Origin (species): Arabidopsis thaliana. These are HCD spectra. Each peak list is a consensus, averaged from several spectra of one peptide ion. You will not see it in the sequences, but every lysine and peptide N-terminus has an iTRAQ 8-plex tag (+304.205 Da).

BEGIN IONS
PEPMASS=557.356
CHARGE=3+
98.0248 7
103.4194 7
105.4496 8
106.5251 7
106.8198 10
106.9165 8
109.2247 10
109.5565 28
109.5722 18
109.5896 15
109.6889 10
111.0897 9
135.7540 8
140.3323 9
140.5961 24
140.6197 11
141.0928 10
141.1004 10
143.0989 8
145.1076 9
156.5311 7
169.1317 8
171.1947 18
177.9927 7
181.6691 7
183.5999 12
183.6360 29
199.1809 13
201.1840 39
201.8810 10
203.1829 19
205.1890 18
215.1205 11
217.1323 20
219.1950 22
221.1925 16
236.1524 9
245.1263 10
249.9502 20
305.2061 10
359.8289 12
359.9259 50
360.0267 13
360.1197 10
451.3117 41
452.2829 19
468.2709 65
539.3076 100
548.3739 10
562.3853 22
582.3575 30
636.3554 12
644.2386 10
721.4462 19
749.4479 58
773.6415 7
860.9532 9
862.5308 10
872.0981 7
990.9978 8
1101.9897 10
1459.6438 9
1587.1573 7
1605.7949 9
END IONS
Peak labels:
451.3117 y(1) +K
582.3575 y(2) +M
468.2709 b(1) +Y
539.3076 b(2) +A
636.3554 b(3) +P
749.4479 b(4) +L
862.5308 b(5) +I
721.4462 a(4)
305.2061 whole tag
Interpretation: YAPLILIMK (99%)
PTMs: only the fixed ones
Elemental formula: C66[13C]14H136N16[15N]2O17S
Calculated mass: 1669.0462 Da
Backbone bonds with an ion: 7 of 8
Residues whose order the peaks leave open: none